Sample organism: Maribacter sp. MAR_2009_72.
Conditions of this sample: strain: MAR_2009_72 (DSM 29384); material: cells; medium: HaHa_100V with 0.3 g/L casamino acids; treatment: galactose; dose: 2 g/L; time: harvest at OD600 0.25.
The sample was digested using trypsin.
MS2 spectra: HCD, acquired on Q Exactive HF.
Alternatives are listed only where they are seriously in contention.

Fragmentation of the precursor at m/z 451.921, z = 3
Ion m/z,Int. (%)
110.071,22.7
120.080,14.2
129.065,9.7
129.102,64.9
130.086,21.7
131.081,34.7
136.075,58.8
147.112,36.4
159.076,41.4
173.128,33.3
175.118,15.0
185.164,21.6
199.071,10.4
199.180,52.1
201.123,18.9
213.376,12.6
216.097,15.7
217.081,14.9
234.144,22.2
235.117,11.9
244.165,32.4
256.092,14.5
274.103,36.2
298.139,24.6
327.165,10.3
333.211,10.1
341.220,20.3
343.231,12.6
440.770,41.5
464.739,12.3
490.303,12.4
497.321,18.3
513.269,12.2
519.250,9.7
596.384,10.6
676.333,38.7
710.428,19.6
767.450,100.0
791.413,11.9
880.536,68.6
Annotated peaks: 147.112 y1 +K; 244.165 y2 +P; 341.220 y3 +P; 497.321 y4 +R; 596.384 y5 +V; 710.428 y6 +N; 767.450 y7 +G; 880.536 y8 +L; 440.770 y8++; 490.303 y9++ +V; 159.076 b2 +TG; 274.103 b3 +D; 129.102 y1-H2O; 130.086 y1-NH3; 256.092 b3-H2O; 131.081 a2; 173.128 TV-CO internal; 199.071 DT-H2O internal; 201.123 TV internal; 217.081 DT internal
Match: TGDTVLGNVRPPK [99%]
PTMs: none; Calculated mass: 1352.7412 Da; Intensity explained: 62%; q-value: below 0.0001; Observed mass: 1352.741 Da